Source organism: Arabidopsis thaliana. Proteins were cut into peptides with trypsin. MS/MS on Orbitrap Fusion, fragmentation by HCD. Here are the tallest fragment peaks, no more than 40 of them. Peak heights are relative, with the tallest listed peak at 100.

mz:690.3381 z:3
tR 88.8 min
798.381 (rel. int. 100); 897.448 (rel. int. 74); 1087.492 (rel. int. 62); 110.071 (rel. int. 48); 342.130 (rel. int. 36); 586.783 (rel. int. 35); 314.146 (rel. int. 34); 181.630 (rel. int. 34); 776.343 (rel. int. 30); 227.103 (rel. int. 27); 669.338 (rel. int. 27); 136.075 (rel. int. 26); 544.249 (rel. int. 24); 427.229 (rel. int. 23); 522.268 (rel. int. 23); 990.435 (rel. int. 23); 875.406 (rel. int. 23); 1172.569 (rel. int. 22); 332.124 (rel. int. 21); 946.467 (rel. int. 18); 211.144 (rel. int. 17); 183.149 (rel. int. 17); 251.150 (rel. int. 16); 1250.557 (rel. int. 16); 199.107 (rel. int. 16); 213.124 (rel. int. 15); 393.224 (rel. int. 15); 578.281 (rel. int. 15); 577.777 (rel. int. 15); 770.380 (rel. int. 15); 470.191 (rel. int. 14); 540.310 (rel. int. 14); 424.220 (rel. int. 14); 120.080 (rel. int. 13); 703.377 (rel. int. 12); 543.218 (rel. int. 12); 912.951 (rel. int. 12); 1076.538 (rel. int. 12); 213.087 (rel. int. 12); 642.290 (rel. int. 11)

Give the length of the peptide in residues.
Peptide length = 18 residues.

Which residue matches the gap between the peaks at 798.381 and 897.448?
The gap is 99.067, which matches valine (V), residue mass 99.068.

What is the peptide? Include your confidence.
GVVHEFEVPEDQYILHSA [confident, 99%]

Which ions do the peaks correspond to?
imm. H (110.071) | imm. F (120.080) | imm. Y (136.075) | PE-CO internal (199.107) | PE internal (227.103) | LH internal (251.150) | y(3) (314.146) | PED internal (342.130) | b(4) (393.224) | y(4) (427.229) | PEDQ internal (470.191) | b(5) (522.268) | y(5) (540.310) | HEFE internal (543.218) | y(10)-H2O^2+ (577.777) | y(10)-H2O^2+ iso1 (578.281) | y(10)^2+ (586.783) | b(6) (669.338) | y(6) (703.377) | a(7) (770.380) | b(7) (798.381) | b(8) (897.448) | y(8) (946.467) | y(10) (1172.569)

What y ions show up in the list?
y3, y4, y5, y6, y8 and y10.

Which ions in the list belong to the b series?
b4, b5, b6, b7 and b8.

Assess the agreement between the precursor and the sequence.
The m/z calculates to 690.3373, so the error is +1.1 ppm.

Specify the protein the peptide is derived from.
Ferredoxin C 2, chloroplastic (FDC2, Q9C7Y4), residues 69 to 86.